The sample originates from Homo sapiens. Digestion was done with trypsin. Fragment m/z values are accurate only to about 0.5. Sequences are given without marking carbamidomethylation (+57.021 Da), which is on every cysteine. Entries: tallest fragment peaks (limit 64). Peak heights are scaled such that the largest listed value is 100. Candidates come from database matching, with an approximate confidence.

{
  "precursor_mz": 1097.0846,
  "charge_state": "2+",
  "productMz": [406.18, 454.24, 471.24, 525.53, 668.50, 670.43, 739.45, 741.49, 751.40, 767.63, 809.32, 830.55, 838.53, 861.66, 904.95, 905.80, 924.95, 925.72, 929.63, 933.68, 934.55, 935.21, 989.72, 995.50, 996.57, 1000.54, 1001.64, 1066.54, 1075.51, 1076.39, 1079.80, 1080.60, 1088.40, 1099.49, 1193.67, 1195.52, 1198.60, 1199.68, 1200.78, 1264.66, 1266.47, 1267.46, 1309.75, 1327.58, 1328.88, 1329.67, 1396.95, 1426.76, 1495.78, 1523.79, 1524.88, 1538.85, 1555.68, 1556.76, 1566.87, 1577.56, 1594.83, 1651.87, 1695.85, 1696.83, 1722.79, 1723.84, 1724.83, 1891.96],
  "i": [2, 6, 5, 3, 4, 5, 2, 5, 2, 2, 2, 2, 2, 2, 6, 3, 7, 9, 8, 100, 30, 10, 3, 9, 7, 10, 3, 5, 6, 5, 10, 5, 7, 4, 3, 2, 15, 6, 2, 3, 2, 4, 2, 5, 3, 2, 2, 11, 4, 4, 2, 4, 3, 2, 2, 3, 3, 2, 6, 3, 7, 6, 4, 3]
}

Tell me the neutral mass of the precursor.
The m/z less the proton mass (1.00728), all multiplied by 2, is 2192.155 Da.

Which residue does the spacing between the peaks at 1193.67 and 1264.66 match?
With a residue mass of 71.04, alanine (A) matches the gap of 70.99.

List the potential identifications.
VVEGPREVEVVASTAAGAPAQR 99%

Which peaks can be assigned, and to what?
{"471.24": "y(4)", "670.43": "y(7)", "739.45": "a(7)", "741.49": "y(8)", "838.53": "a(8)", "904.95": "y(18)^2+", "929.63": "y(10)", "933.68": "y(19)^2+", "995.50": "b(9)", "996.57": "b(9) isotope", "1000.54": "y(11)", "1001.64": "y(11) isotope", "1066.54": "a(10)", "1099.49": "y(12)", "1193.67": "b(11)", "1198.60": "y(13)", "1199.68": "y(13) isotope", "1264.66": "b(12)", "1309.75": "y(14)-H2O", "1327.58": "y(14)", "1426.76": "y(15)", "1495.78": "a(15)", "1523.79": "b(15)", "1524.88": "b(15) isotope", "1538.85": "y(16)-NH3", "1555.68": "y(16)", "1556.76": "y(16) isotope", "1566.87": "a(16)", "1594.83": "b(16)", "1651.87": "b(17)", "1722.79": "b(18)", "1723.84": "b(18) isotope"}

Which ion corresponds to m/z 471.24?
The peak at m/z 471.24 is y(4): the last 4 residues (PAQR), charge 1+.

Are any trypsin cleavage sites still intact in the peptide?
Yes, 1; the enzyme did not cut after R6.